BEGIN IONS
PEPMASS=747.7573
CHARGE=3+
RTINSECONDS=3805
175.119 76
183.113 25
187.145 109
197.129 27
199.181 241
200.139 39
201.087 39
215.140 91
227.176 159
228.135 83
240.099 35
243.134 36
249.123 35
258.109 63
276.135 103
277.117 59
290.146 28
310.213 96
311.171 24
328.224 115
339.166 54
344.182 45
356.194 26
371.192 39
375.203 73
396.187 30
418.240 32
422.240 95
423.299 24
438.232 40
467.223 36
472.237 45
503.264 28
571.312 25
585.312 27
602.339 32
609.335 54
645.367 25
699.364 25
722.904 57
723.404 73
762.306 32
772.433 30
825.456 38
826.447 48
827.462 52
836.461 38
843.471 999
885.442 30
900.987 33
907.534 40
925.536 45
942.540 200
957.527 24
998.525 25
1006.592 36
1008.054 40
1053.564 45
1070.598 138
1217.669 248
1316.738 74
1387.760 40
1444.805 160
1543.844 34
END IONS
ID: LLTLEQVGAVFQVPTNLKDR (0.99)
Modified residues: none
Precursor mass error: -1.2 ppm
Protein: Translin (FUG_LOCUS34944, A0A2H3FFC1)
Precursor neutral mass: 2240.250 Da
Order taken from the database: P14-T15, N16-L17
Fragment annotation: 175.119 (y1); 290.146 (y2); 418.240 (y3); 645.367 (y5); 843.471 (y7); 422.240 (y7^2+); 942.540 (y8); 1070.598 (y9); 1217.669 (y10); 609.335 (y10^2+); 1316.738 (y11); 1387.760 (y12); 1444.805 (y13); 722.904 (y13^2+); 1543.844 (y14); 772.433 (y14^2+); 836.461 (y15^2+); 900.987 (y16^2+); 957.527 (y17^2+); 1008.054 (y18^2+); 227.176 (b2); 328.224 (b3); 925.536 (b9); 825.456 (y7-H2O); 826.447 (y7-NH3); 1053.564 (y9-NH3); 827.462 (y15-H2O^2+); 310.213 (b3-H2O); 423.299 (b4-H2O); 907.534 (b9-H2O); 1006.592 (b10-H2O); 199.181 (a2); 187.145 (internal-LT-CO); 197.129 (internal-VP); 200.139 (internal-QV-CO); 215.140 (internal-LT); 228.135 (internal-QV); 240.099 (internal-EQ-H2O); 243.134 (internal-LE); 258.109 (internal-EQ); 276.135 (internal-FQ); 344.182 (internal-TLE); 356.194 (internal-QVGA); 371.192 (internal-LEQ); 375.203 (internal-VFQ); 723.404 (y13^2+ 13C)

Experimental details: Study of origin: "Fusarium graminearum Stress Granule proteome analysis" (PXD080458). In terms of species, the sample is from Fusarium graminearum. The study characterises heat shock-induced stress granule-like structures in the wheat pathogen Fusarium graminearum, using purification followed by RNA-seq and proteomics. Proteins in the stress granule-enriched fraction were compared with whole-cell lysate under heat shock to find putative stress granule components, such as the mRNA export factor FgYra1. Proteins were subjected to digestion with trypsin. Acquired on Q Exactive.